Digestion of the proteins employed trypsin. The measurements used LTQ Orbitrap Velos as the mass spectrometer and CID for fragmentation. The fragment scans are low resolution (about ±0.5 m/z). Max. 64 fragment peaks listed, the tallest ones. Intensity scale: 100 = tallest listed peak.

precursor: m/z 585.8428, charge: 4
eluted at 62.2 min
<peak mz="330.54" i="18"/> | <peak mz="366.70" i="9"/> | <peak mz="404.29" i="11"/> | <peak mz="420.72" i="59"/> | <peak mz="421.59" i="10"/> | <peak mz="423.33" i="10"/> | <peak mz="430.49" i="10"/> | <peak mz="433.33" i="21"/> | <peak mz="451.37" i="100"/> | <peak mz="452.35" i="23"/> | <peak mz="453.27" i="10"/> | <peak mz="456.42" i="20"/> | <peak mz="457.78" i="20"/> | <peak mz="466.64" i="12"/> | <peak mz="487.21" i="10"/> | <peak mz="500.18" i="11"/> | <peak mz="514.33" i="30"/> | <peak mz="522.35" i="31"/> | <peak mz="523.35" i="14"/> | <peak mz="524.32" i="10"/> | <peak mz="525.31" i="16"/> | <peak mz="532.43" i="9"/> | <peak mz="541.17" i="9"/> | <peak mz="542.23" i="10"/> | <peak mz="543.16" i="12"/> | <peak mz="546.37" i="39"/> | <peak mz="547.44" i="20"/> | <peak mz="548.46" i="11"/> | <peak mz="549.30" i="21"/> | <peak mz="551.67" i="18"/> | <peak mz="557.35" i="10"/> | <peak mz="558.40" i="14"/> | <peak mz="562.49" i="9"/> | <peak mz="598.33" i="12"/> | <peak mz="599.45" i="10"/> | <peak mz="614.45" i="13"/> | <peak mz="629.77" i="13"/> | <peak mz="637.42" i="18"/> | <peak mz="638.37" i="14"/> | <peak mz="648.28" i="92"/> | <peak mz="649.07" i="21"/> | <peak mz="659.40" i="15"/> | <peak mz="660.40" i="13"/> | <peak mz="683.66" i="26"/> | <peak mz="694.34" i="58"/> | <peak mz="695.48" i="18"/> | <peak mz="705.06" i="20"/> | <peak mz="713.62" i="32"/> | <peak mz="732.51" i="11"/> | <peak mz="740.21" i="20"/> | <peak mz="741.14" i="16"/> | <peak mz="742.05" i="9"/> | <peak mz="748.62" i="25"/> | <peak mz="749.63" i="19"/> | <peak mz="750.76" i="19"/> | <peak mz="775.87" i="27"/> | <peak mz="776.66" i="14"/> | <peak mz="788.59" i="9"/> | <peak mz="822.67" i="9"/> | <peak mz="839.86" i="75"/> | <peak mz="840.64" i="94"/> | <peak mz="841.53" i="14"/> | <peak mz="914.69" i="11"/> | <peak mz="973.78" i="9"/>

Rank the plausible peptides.
[iTRAQ8plex]-VTQVLSLGADVLPEYK[iTRAQ8plex]
Assignment confidence: near certain, 99%
Also possible: n/a

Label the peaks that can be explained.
{"404.29": "b1", "420.72": "y4²⁺", "433.33": "y1-H2O", "451.37": "y1", "452.35": "y1+i", "614.45": "y2", "648.28": "y9²⁺", "694.34": "b11²⁺", "705.06": "y10²⁺", "732.51": "b4", "748.62": "y11²⁺", "840.64": "y4", "841.53": "y4+i"}

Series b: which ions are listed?
b1, b4 and b11.

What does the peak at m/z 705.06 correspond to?
m/z 705.06 corresponds to y10²⁺, i.e. the last 10 residues (LGADVLPEYK), charge 2+.

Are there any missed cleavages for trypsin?
Missed cleavages: none.